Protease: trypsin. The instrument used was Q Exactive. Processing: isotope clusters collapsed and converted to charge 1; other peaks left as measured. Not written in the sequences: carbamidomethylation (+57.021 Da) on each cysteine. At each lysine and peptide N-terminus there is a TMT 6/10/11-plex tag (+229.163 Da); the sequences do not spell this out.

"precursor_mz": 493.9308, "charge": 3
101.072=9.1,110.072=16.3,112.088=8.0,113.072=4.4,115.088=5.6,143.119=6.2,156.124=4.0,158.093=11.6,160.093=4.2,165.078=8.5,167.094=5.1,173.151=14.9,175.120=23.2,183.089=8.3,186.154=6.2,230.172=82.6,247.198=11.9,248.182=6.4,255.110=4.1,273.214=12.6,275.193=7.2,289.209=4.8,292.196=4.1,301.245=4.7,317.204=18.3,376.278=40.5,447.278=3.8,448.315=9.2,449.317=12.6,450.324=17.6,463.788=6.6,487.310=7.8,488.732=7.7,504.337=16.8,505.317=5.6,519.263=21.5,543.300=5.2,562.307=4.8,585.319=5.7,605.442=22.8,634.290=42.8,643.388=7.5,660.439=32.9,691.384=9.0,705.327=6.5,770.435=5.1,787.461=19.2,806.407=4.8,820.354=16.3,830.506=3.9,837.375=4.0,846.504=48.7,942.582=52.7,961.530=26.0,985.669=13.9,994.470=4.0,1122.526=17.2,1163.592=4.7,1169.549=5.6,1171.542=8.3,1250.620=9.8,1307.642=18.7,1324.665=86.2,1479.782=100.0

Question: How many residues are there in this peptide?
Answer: Residue count: 9.

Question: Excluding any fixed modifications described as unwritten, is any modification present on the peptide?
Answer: Negative.

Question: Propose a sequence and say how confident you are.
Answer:
* SSDDADRQK	confident, 99%

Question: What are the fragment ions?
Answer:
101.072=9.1 [imm. Q],110.072=16.3 [?],112.088=8.0 [imm. R-NH3],113.072=4.4 [?],115.088=5.6 [?],143.119=6.2 [?],156.124=4.0 [?],158.093=11.6 [?],160.093=4.2 [?],165.078=8.5 [?],167.094=5.1 [?],173.151=14.9 [?],175.120=23.2 [?],183.089=8.3 [?],186.154=6.2 [?],230.172=82.6 [tag ion],247.198=11.9 [?],248.182=6.4 [?],255.110=4.1 [?],273.214=12.6 [?],275.193=7.2 [?],289.209=4.8 [a1],292.196=4.1 [?],301.245=4.7 [?],317.204=18.3 [b1],376.278=40.5 [y1],447.278=3.8 [?],448.315=9.2 [?],449.317=12.6 [?],450.324=17.6 [?],463.788=6.6 [?],487.310=7.8 [y2-NH3],488.732=7.7 [b7(2+)],504.337=16.8 [y2],505.317=5.6 [?],519.263=21.5 [b3],543.300=5.2 [?],562.307=4.8 [?],585.319=5.7 [?],605.442=22.8 [?],634.290=42.8 [b4],643.388=7.5 [?],660.439=32.9 [y3],691.384=9.0 [?],705.327=6.5 [b5],770.435=5.1 [?],787.461=19.2 [?],806.407=4.8 [?],820.354=16.3 [b6],830.506=3.9 [?],837.375=4.0 [?],846.504=48.7 [y5],942.582=52.7 [?],961.530=26.0 [y6],985.669=13.9 [?],994.470=4.0 [?],1122.526=17.2 [?],1163.592=4.7 [y8],1169.549=5.6 [?],1171.542=8.3 [?],1250.620=9.8 [?],1307.642=18.7 [?],1324.665=86.2 [?],1479.782=100.0 [precursor]

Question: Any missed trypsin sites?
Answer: Missed after R7; count 1.